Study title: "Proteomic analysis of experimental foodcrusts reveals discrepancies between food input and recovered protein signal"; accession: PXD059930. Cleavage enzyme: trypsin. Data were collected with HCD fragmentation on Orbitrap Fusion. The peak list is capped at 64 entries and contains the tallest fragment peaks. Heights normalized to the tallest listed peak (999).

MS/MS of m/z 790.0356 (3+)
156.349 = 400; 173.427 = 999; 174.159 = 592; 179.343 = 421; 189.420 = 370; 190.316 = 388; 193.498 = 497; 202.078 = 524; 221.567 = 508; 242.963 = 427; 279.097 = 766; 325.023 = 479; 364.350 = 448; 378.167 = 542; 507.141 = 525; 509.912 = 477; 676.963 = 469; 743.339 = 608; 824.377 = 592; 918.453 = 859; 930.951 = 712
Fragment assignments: y9 at 918.453; y14^2+ at 824.377; b2 at 279.097; b3 at 378.167
Best candidate: YDVMVLYYHEHPGTDSVSQK, 60%
Observed mass: 2367.085 Da